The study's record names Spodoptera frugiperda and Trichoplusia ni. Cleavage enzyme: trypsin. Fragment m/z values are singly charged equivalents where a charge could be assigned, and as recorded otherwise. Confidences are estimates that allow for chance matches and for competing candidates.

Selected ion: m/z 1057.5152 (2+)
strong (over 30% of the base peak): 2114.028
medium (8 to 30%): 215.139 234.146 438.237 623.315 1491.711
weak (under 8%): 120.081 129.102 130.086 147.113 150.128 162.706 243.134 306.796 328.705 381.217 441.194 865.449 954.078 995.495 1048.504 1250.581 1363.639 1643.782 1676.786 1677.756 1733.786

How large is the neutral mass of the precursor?
2113.016 Da, i.e. (m/z − 1.00728) × 2.

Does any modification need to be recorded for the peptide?
No reportable modification.

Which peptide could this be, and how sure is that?
#1 EILDYAMREELQGQGFSK (confidence 99%)

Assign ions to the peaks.
2114.028 is precursor; 1491.711 is b12; 234.146 is y2; 215.139 is a2; 623.315 is y6; 438.237 is y4; 1048.504 is precursor-H2O^2; 1643.782 is y14; 243.134 is b2; 1363.639 is b11; 1733.786 is b15; 1250.581 is b10; 1676.786 is b14; 381.217 is y3; 147.113 is y1; 129.102 is y1-H2O; 120.081 is imm F; 130.086 is y1-NH3

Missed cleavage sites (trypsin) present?
Missed cleavage count: 1; located after R8.

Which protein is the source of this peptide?
Calpain-B isoform X3 (LOC118276629, A0A9R0DY24, Spodoptera frugiperda), residues 750 to 767; the same sequence is also encoded elsewhere (other genes: 1).